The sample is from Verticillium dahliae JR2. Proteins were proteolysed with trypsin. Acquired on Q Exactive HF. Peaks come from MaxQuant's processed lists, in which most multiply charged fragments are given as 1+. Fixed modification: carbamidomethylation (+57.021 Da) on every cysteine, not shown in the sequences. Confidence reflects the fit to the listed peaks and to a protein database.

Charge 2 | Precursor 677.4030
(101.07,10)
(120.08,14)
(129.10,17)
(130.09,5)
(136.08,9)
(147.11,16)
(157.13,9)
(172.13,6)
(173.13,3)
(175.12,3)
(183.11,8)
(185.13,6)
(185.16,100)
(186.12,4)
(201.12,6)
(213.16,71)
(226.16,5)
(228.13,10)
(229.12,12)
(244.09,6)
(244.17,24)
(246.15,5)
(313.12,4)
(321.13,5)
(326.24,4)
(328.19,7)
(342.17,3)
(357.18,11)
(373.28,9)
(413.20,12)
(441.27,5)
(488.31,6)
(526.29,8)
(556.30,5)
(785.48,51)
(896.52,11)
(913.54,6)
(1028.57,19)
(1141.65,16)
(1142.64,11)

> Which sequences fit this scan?
IVLDQPSLDLLK
Estimated probability: 0.99

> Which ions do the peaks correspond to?
ion	m/z
y1 +K	147.11
y3 +LL	373.28
y4 +D	488.31
y7 +PSL	785.48
y8 +Q	913.54
y9 +D	1028.57
y10 +L	1141.65
b2 +IV	213.16
b3 +L	326.24
b4 +D	441.27
y1-H2O	129.10
y1-NH3	130.09
y8-NH3	896.52
a2	185.16
internal-SL-CO	173.13
internal-SL-H2O	183.11
internal-SL	201.12
internal-LD	229.12
internal-DQ	244.09
internal-VLD	328.19
internal-LDQ	357.18
internal-PSLDL	526.29
immonium Q	101.07

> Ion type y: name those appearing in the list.
y1, y3, y4, y7, y8, y9 and y10.

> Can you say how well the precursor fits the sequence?
The theoretical m/z is 677.4030, which gives an error of -0.1 ppm.

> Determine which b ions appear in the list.
b2, b3 and b4.